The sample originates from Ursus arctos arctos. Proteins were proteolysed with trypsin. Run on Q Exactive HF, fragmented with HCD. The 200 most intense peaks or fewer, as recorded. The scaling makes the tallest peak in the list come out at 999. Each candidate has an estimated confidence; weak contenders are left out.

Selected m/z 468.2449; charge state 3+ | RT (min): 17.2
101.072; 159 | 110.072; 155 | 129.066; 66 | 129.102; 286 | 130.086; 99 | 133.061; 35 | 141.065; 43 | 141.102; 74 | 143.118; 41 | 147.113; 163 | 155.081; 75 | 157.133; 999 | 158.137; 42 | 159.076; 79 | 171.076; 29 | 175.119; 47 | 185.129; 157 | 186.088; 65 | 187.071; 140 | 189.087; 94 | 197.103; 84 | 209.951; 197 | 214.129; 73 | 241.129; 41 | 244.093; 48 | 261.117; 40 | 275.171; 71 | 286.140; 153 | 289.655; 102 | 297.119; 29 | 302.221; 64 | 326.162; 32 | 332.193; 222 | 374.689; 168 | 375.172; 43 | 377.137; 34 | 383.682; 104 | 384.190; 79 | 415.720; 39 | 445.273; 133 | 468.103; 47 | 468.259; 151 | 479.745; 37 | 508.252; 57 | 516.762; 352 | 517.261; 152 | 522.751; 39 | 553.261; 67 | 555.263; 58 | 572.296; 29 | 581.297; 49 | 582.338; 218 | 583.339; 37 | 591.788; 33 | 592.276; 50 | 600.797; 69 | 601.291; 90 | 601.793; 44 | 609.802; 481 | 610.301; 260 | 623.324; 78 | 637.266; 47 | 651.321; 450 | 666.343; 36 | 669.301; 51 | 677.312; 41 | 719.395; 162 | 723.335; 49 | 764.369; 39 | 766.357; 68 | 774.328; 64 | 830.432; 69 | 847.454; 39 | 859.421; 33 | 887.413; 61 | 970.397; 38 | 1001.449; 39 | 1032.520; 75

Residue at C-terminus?
Residue: lysine (K).

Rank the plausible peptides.
AIGEGQQHHLGGAK - 99%

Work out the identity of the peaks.
101.072 immonium Q, 110.072 immonium H, 129.066 int(GA), 129.102 y1-H2O, 130.086 y1-NH3, 147.113 y1, 157.133 a2, 158.137 a2 13C, 159.076 int(GE-CO), 185.129 b2, 186.088 int(GQ), 187.071 int(GE), 244.093 int(GEG), 275.171 y3, 332.193 y4, 415.720 y8-NH3^2+, 445.273 y5, 479.745 y9-NH3^2+, 508.252 y10-NH3^2+, 581.297 y11^2+, 582.338 y6, 583.339 y6 13C, 600.797 y12-H2O^2+, 601.291 y12-NH3^2+, 601.793 y12-NH3^2+ 13C, 609.802 y12^2+, 610.301 y12^2+ 13C, 666.343 y13^2+, 719.395 y7, 830.432 y8-NH3, 847.454 y8

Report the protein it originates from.
Fibrinogen gamma chain (FGG, A0A452RFM3, Ursus americanus), residues 419 to 432 (not unique: other genes encoding it, 1).

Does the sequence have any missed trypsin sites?
Missed cleavages: none.

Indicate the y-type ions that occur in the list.
y1, y3, y4, y5, y6, y7, y8, y11, y12 and y13.

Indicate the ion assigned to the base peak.
The peak at m/z 157.133 belongs to a2, i.e. the first 2 residues (AI), charge 1+, minus CO.